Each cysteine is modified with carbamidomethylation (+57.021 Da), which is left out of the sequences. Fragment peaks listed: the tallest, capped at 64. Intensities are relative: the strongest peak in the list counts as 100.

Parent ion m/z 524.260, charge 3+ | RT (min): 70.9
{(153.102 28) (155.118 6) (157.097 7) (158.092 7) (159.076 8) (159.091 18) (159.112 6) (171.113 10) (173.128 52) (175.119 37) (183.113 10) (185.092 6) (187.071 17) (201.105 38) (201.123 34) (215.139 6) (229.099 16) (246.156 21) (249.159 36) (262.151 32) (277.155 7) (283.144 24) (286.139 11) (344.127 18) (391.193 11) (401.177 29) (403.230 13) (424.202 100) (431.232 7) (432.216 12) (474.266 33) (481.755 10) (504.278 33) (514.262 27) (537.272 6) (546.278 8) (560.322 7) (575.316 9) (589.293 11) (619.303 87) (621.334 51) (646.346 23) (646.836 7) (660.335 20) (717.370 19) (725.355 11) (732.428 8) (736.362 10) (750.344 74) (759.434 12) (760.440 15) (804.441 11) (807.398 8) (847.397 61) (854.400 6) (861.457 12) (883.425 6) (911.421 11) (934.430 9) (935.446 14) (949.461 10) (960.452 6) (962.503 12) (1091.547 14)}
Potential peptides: {"REDLPGGEGWAVER": "99%"}
Elemental formula: C67H103N21O23
Explained intensity: 17%
Organism: Ruegeria pomeroyi
Precursor neutral mass: 1569.758 Da
Stretches of unproven order: R1-D3, V12-E13
Peak annotations:
158.092,y1-NH3
159.091,W immonium
175.119,y1
401.177,b3
403.230,y3
474.266,y4
514.262,b4
717.370,y6
725.355,b7
854.400,b8
883.425,a9
911.421,b9
960.452,y9

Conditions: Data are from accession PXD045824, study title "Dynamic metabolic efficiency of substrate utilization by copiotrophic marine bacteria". Species listed for the study: Alteromonas macleodii and Ruegeria pomeroyi DSS-3. Two copiotrophic marine bacteria, Ruegeria pomeroyi DSS-3 and Alteromonas macleodii MIT1002, were grown in batch culture on glucose, acetate, or both at equal carbon equivalents. Growth, uptake, respiration and gene and protein expression were followed through the growth cycle to understand determinants of bacterial growth and carbon use efficiency. Proteomes of biological triplicates were measured by label-free LC-MS/MS. Conditions of this sample: strain: DSS-3; material: cells; medium: glucose + acetate. The proteins had been digested by trypsin. What were the spectra measured on? Orbitrap Fusion.